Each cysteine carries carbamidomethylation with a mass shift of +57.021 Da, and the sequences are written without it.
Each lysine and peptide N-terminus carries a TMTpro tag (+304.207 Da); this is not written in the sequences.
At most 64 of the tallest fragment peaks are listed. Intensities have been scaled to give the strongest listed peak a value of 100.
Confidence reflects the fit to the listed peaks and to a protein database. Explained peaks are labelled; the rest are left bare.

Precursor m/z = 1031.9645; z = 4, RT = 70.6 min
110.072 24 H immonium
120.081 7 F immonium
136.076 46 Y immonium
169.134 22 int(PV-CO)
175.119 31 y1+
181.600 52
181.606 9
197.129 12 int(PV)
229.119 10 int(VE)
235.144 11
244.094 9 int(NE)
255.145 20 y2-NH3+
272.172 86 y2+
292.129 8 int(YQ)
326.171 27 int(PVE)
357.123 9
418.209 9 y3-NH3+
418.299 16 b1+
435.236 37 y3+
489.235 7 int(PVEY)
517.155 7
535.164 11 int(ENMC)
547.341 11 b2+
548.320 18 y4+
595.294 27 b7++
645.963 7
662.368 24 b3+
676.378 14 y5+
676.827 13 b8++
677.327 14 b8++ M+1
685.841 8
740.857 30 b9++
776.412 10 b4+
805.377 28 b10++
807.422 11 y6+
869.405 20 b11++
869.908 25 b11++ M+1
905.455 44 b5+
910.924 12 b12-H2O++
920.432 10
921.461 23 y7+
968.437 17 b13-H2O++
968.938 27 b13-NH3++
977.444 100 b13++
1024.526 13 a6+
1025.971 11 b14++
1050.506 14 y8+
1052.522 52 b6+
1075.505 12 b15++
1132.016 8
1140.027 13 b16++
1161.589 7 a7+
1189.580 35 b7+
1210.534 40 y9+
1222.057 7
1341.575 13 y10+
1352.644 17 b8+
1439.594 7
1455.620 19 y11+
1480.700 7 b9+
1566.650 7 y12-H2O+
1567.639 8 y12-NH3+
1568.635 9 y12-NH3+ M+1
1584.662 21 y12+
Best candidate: IEDNEFHYQEQTDPVEYVENMCENMQLYPR
Probability: 99%
Chemical formula: C172[13C]7H263N43[15N]2O61S3 | Precursor error: +2.2 ppm | Matched intensity: 89% | Backbone bonds with an ion: 27 of 29 | Source protein: Nardilysin (Nrdc, Q8BHG1) | Protein positions: 559-588 | Organism: Mus musculus | Order taken from the database: T12-D13, Y17-V18

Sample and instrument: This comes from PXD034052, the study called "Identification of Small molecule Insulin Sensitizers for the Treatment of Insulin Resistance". The origin of the sample is Mus musculus. Reduction, alkylation, SP3 cleanup, trypsin/Lys-C digestion, TMTpro-16plex labelling, pooling, basic pH reverse-phase fractionation (24 fractions, 12 analysed), stage-tip desalting, LC-MS/MS on Orbitrap Eclipse. Recorded for this sample: multiplex: pooled TMTpro-16plex channels of mixed experimental conditions. Protein digestion was performed with trypsin. The instrument in this experiment was Orbitrap Eclipse; ions were fragmented by HCD.